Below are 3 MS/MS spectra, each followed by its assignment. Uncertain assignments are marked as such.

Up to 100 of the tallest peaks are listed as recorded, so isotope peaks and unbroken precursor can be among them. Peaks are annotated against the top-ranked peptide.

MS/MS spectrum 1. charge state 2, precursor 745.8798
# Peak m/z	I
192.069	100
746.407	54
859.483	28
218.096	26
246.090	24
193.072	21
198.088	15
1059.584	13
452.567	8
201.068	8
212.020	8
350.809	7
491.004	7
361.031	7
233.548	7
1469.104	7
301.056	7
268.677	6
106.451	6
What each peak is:
ion	m/z
y(9)	859.483
y(11) +SI	1059.584
b(2) +AC[+71.0371]	246.090
a(2)	218.096
Proposed peptide: AC[+71.0371]GESIIPTTTGAAK (60%)

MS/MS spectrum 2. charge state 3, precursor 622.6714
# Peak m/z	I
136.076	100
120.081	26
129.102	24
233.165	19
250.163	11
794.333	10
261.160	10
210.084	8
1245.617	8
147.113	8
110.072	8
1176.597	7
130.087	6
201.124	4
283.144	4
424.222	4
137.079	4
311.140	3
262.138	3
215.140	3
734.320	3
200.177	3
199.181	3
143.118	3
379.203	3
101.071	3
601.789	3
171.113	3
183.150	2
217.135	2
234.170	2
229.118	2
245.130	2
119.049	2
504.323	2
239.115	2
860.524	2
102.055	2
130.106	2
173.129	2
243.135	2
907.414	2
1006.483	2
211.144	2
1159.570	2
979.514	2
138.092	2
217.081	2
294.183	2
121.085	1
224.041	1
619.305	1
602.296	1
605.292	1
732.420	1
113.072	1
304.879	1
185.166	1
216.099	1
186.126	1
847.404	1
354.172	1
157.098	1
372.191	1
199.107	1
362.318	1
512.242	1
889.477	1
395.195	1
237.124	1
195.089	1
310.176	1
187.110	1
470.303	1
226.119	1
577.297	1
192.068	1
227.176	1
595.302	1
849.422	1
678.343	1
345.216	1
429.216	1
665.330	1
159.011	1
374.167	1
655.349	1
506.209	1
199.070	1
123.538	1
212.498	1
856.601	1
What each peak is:
ion	m/z
y(1) +K	147.113
y(2) +F	294.183
y(4) +LP	504.323
y(5)²⁺ +D	310.176
y(6) +L	732.420
y(7) +K	860.524
b(6)	794.333
b(7) +I	907.414
b(8) +V	1006.483
y(1)-H2O	129.102
y(1)-NH3	130.087
internal LP-CO	183.150
internal DI-CO	201.124
internal LP	211.144
internal PF-CO	217.135
internal DI	229.118
internal PF	245.130
immonium E	102.055
immonium F	120.081
immonium Y	136.076
immonium F 13C	121.085
y(1)-H2O 13C	130.106
immonium Y 13C	137.079
Proposed peptide: RETYEDIVKLDLPFK (99%)
Chemical formula: C86H136N20O26 | Calculated monoisotopic mass: 1864.9935 Da | Species: Bacillus subtilis

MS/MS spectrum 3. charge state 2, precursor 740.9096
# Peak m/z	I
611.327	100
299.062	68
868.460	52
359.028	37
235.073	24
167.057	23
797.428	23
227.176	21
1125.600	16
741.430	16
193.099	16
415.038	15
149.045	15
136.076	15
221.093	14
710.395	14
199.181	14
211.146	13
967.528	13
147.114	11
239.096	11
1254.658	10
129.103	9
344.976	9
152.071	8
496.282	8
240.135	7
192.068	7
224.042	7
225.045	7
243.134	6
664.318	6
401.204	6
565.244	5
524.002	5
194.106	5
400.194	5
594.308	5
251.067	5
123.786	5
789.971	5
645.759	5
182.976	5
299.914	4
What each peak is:
ion	m/z
y(6)	611.327
y(7) +V	710.395
y(8) +S	797.428
y(9) +A	868.460
y(12) +GTV	1125.600
y(13) +E	1254.658
b(2) +IL	227.176
y(4)-NH3	400.194
y(6)-NH3	594.308
b(5)-H2O	496.282
a(2)	199.181
internal LE	243.134
internal LEGT	401.204
Proposed peptide: ILEGTVASVPPQGGR (99%)
Chemical formula: C64H109N19O21 | Calculated monoisotopic mass: 1479.8045 Da | Species: Bacillus subtilis

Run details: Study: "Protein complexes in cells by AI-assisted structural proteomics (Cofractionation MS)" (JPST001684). Sample organism: Bacillus subtilis subsp. subtilis str. 168. Peptides were produced with trypsin as the protease. Instrument = Q Exactive.